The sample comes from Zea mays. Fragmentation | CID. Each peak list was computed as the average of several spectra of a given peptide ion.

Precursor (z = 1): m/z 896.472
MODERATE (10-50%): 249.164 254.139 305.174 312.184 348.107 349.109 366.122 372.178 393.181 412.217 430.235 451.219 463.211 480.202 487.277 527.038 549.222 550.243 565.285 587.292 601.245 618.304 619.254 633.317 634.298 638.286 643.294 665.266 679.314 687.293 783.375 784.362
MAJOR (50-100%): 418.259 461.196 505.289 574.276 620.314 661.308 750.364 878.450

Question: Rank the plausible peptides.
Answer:
#1 LYDSLSAK (99%)

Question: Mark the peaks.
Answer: 305.17 y3; 418.26 y4; 505.29 y5; 620.31 y6; 783.38 y7; 679.31 b6; 487.28 y5-H2O; 461.20 b4-H2O; 574.28 b5-H2O; 661.31 b6-H2O; 878.45 p-H2O; 348.11 internal-YDS-H2O; 366.12 internal-YDS

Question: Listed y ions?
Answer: y3, y4, y5, y6 and y7.

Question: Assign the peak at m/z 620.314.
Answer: m/z 620.314 = y6; the last 6 residues (DSLSAK), charge 1+.

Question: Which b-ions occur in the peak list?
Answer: b6.